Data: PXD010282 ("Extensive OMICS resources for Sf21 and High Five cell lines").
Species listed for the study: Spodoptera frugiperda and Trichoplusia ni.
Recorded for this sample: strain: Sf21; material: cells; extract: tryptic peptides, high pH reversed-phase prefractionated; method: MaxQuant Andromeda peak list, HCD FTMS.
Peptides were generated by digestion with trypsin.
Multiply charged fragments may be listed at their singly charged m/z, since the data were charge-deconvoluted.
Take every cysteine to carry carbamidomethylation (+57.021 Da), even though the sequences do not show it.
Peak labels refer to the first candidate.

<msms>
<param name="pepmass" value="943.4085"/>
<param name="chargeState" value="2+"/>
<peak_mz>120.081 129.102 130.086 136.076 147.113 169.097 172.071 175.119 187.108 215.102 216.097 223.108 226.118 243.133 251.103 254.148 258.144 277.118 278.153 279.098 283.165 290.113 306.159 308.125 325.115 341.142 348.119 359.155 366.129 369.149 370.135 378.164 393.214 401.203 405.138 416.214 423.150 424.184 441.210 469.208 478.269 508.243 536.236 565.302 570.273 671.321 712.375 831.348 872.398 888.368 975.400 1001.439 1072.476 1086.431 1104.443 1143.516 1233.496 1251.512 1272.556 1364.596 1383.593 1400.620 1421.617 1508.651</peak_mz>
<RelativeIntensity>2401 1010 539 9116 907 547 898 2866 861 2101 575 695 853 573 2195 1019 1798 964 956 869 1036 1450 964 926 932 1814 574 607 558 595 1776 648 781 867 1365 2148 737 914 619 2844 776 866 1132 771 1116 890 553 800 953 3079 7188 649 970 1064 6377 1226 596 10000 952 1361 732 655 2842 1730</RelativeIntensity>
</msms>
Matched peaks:
175.119	y1 +R
306.159	y2 +M
570.273	y4 +TY
671.321	y5 +T
831.348	y6 +C
888.368	y7 +G
975.400	y8 +S
1104.443	y9 +E
1251.512	y10 +F
1364.596	y11 +L
1421.617	y12 +G
1508.651	y13 +S
215.102	b2 +VD
378.164	b3 +Y
1086.431	y9-H2O
1233.496	y10-H2O
187.108	a2
223.108	internal YS-CO
251.103	internal YS
258.144	internal SGL
277.118	internal FE
279.098	internal DY
290.113	internal YSG-H2O
308.125	internal YSG
348.119	internal DYS-H2O
366.129	internal DYS
423.150	internal DYSG
120.081	immonium F
136.076	immonium Y
What it could be: {"VDYSGLFESGCTTYMR": "99%"}
Error: +0.1 ppm
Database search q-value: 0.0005
Residues the ladder does not order: V1-D2, T13-Y14